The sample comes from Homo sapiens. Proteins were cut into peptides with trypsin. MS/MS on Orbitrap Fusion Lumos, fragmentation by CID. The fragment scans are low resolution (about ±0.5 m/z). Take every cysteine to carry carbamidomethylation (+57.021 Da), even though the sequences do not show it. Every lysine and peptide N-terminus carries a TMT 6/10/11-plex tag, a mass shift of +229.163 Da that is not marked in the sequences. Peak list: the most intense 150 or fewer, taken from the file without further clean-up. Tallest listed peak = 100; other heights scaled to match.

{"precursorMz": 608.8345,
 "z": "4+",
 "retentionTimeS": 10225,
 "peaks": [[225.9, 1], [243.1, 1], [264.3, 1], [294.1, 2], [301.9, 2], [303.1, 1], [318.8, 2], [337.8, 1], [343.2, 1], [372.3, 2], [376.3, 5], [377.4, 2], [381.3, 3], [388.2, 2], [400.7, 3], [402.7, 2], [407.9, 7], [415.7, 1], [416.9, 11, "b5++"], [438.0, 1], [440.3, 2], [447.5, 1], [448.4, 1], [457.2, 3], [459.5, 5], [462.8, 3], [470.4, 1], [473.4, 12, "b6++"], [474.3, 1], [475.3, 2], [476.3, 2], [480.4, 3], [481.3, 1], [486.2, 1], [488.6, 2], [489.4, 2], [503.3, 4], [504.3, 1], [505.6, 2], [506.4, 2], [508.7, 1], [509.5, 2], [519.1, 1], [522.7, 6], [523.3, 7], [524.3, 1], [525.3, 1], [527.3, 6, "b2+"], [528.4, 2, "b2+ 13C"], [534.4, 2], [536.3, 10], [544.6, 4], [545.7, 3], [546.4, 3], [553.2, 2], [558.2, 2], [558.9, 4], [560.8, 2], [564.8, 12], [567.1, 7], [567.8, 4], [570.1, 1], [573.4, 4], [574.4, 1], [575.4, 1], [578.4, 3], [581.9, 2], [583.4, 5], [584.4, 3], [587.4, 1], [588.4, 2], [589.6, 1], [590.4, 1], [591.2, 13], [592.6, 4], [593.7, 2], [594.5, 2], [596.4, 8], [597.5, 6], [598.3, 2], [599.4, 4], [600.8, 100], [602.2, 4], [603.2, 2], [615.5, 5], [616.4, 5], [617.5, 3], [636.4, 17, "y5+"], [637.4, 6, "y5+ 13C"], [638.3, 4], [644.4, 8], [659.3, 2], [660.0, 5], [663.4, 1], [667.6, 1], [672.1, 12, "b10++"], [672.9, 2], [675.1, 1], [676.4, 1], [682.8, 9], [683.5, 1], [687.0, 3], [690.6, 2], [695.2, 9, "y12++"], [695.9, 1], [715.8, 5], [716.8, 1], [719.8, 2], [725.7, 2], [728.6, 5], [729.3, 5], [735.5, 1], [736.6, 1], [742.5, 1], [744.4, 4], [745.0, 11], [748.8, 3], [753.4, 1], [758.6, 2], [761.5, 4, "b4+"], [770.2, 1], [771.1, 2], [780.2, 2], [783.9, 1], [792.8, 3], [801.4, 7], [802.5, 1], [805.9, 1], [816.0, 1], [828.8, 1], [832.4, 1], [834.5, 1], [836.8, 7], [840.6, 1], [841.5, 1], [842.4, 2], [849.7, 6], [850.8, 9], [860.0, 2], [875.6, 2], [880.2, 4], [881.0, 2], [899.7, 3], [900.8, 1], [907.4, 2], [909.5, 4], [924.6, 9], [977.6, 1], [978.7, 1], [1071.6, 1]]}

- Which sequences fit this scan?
  CHFSALVANIIQNVPVHQR
Certainty: 99%

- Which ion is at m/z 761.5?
  m/z 761.5 represents b4+, namely the first 4 residues (CHFS), charge 1+.